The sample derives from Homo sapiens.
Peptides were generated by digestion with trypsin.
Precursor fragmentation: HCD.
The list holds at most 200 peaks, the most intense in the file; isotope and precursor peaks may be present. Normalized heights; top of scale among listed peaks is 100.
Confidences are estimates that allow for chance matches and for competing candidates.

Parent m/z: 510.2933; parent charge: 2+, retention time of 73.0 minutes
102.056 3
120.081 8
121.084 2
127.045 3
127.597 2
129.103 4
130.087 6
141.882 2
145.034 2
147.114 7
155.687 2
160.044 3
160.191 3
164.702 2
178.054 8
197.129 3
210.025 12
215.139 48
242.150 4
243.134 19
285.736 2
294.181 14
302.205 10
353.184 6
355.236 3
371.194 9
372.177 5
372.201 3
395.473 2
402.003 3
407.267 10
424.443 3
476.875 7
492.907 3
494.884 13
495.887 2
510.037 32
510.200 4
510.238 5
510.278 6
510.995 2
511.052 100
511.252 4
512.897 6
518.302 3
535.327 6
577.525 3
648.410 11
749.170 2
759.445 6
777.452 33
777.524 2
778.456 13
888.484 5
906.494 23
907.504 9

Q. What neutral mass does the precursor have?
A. The expression (m/z − 1.00728) × 2 evaluates to 1018.572 Da.

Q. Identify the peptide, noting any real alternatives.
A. LEELQLFK (firm)

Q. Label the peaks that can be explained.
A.
* 147.11 = y(1)
* 294.18 = y(2)
* 407.27 = y(3)
* 535.33 = y(4)
* 648.41 = y(5)
* 777.45 = y(6)
* 906.49 = y(7)
* 243.13 = b(2)
* 372.18 = b(3)
* 129.10 = y(1)-H2O
* 130.09 = y(1)-NH3
* 518.30 = y(4)-NH3
* 759.45 = y(6)-H2O
* 888.48 = y(7)-H2O
* 215.14 = a(2)
* 242.15 = int. LQ
* 353.18 = int. ELQ-H2O
* 355.24 = int. LQL
* 371.19 = int. ELQ
* 102.06 = immonium E
* 120.08 = immonium F
* 372.20 = int. ELQ+i
* 778.46 = y(6)+i
* 907.50 = y(7)+i

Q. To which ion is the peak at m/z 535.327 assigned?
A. m/z 535.327: y(4), the last 4 residues (QLFK), charge 1+.

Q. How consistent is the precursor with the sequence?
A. m/z calculated: 510.2922. Resulting error: +2.1 ppm.